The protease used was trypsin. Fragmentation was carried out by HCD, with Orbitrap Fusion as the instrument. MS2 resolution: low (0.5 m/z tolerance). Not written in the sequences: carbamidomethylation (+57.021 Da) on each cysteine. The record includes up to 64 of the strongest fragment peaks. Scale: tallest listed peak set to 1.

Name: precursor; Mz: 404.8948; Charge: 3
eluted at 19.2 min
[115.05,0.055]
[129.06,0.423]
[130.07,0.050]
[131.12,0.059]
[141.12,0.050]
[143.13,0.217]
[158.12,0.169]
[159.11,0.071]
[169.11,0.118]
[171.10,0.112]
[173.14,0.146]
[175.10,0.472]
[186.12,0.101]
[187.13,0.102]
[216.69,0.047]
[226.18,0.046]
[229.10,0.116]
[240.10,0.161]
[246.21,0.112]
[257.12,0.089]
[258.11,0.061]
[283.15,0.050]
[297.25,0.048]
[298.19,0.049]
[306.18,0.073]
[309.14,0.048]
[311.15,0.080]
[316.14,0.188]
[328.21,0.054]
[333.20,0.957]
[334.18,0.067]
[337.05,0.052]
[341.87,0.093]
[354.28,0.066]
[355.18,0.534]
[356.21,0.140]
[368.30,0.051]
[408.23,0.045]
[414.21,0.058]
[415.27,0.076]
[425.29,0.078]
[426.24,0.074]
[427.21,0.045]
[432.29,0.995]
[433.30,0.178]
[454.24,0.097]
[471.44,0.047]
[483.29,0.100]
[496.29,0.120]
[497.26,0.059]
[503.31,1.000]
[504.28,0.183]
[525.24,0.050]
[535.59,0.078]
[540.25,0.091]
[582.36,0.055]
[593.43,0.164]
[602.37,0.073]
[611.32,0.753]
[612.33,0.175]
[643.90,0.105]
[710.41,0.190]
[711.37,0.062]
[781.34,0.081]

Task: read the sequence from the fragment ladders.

The uncharged mass of the precursor at m/z 404.8948 (3+) is 1211.663 Da.

y ladder, starting at 19.018 for water plus a proton, read from the C-terminus:
y1 175.10: +156.08 = R
y2 246.21: +71.11 = A
y3 333.20: +86.99 = S
y4 432.29: +99.09 = V
y5 503.31: +71.02 = A
y6 602.37: +99.06 = V
Gap between the last y ion and the whole peptide (MH+): 610.30 = an unread stretch

Series: b; read from: N-terminus; start: a proton (1.007):
b? 129.06: +128.05 = a gap, perhaps K/Q, or A + G
b? 257.12: +128.06 = K/Q
b? 354.28: +97.16 = P
b? 425.29: +71.01 = A
b? 496.29: +71.00 = A
b? 611.32: +115.03 = D
b? 710.41: +99.09 = V
b? 781.34: +70.93 = A

These steps get as far as [128.05](K/Q)PAADVAVSAR, leaving the gaps open.

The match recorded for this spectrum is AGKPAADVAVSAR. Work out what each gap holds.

128.05 Da is AG, whose residues add up to 128.059.
Calculated mass 1211.662 Da; observed 1211.663 Da.

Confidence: confident
Peak annotations: 129.06 is b(2), 158.12 is y(1)-NH3, 175.10 is y(1), 216.69 is y(4)²⁺, 229.10 is y(2)-NH3 or a(3), 246.21 is y(2), 257.12 is b(3), 306.18 is b(7)²⁺, 316.14 is y(3)-NH3, 333.20 is y(3), 354.28 is b(4), 408.23 is b(5)-NH3, 414.21 is y(4)-H2O, 415.27 is y(4)-NH3, 425.29 is b(5), 432.29 is y(4), 433.30 is y(4) isotope, 496.29 is b(6), 503.31 is y(5), 504.28 is y(5) isotope, 602.37 is y(6), 611.32 is b(7), 612.33 is b(7) isotope, 710.41 is b(8), 711.37 is b(8) isotope, 781.34 is b(9)